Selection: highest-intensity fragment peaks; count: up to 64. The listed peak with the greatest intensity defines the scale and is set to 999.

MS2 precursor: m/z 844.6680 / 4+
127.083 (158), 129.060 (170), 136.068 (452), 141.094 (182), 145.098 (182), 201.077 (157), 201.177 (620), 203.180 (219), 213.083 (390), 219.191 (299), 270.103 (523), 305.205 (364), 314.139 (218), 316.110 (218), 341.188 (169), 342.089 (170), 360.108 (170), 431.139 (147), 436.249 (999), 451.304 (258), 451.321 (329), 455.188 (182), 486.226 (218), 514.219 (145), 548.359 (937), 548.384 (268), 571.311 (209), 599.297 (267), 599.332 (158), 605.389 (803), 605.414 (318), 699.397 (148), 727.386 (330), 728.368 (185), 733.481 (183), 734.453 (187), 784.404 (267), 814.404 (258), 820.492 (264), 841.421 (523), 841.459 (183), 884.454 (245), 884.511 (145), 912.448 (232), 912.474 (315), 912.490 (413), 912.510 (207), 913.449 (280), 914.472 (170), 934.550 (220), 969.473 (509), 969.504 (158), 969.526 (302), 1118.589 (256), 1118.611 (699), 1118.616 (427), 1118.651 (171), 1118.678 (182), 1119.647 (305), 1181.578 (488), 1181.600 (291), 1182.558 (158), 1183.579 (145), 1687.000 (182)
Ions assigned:
360.108: int EDD
431.139: int AEDD
436.249: b1
451.321: y1
571.311: a2
605.389: y3
727.386: b3
784.404: b4
820.492: y6
841.421: b5
912.448: b6
969.473: b7
1118.611: y10
1181.578: b9
Sequence: [iTRAQ8plex]-MYQGGAGPDVGGAGAAEDDYAPSGGSGAGPK[iTRAQ8plex] (prob. 90%)
PTMs: an iTRAQ 8-plex tag on the N-terminus and an iTRAQ 8-plex tag on K31; Chemical formula: C129[13C]14H219N39[15N]2O51S; Theoretical neutral mass: 3374.5935 Da; Precursor mass error: +14.6 ppm; Matched intensity: 32%; Backbone bonds with an ion: 11 of 30; From protein: Heat shock cognate 70 kDa protein (Ahy_B06g081994, A0A444YMG7); Position in protein: 569-599; Taxon: Arachis hypogaea

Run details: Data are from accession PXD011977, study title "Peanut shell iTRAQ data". The biological material was derived from Arachis hypogaea. Conditions of this sample: run type: fraction series; material: shell; extract: high-pH reversed-phase peptide fraction; itraq channels: mixed treatment conditions. Peptides were produced with trypsin as the protease. The data come from TripleTOF 5600.